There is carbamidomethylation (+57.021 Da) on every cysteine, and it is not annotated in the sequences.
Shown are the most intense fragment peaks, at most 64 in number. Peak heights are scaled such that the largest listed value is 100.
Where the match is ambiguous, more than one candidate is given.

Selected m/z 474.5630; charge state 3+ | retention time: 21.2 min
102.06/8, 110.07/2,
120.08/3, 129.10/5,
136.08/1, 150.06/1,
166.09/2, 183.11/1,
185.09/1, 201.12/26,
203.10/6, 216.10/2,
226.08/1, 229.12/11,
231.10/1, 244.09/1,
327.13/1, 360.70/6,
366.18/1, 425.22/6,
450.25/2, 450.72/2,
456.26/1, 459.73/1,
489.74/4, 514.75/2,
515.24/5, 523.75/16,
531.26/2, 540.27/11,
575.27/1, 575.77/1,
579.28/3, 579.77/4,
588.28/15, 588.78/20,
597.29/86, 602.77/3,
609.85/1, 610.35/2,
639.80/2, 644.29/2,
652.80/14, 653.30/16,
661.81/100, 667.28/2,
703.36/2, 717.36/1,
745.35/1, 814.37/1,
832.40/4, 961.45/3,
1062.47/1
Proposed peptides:
  VENTEENRRQF (confidence 99%)
Elemental formula: C58H92N20O22 | Theoretical neutral mass: 1420.6695 Da | Error: -1.6 ppm | Taxon: Homo sapiens
Peaks accounted for:
| m/z | ion |
|---|---|
| 166.09 | y1 |
| 450.25 | y3 |
| 360.70 | y5++ |
| 425.22 | y6++ |
| 489.74 | y7++ |
| 540.27 | y8++ |
| 597.29 | y9++ |
| 661.81 | y10++ |
| 229.12 | b2 |
| 832.40 | y6-NH3 |
| 961.45 | y7-NH3 |
| 531.26 | y8-H2O++ |
| 588.28 | y9-H2O++ |
| 588.78 | y9-NH3++ |
| 652.80 | y10-H2O++ |
| 653.30 | y10-NH3++ |
| 201.12 | a2 |
| 203.10 | internal TE-CO |
| 216.10 | internal NT |
| 226.08 | internal EN-H2O |
| 231.10 | internal TE |
| 244.09 | internal EN |
| 102.06 | E immonium |
| 120.08 | F immonium |

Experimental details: The sample under study is from Homo sapiens. The peptide ions were fragmented by HCD.